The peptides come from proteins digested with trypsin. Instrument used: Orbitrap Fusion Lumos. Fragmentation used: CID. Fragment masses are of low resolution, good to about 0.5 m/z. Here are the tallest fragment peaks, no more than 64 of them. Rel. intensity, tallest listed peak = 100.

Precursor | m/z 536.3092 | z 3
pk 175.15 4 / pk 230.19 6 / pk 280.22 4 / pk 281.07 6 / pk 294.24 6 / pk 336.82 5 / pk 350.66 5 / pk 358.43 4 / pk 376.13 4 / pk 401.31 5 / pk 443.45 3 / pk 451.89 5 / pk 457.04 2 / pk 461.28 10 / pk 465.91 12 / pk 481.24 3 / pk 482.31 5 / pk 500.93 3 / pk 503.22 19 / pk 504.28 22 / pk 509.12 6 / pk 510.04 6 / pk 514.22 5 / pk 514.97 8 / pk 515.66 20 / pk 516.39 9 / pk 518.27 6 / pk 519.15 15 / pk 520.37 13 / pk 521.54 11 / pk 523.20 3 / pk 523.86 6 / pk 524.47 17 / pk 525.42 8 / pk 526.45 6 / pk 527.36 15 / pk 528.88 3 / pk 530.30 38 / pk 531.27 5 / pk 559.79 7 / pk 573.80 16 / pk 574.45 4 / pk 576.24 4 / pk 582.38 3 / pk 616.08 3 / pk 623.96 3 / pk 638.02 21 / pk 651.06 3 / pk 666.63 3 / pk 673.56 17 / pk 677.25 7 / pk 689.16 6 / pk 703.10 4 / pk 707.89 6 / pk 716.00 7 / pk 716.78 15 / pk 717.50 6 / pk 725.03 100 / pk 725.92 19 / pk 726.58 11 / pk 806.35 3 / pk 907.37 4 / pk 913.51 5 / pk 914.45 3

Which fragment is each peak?
175.15 y_1 +R, 461.28 y_4 +QAS, 677.25 y_6 +SE, 806.35 y_7 +E, 907.37 y_8 +T, 465.91 b_4++, 573.80 b_6++ +SE, 638.02 b_7++ +Q, 673.56 b_8++ +A, 716.78 b_9++ +S, 530.30 parent-H2O+++

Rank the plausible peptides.
[+229.1629]-K[+229.1629]LTESEQASR
Est. probability: 99%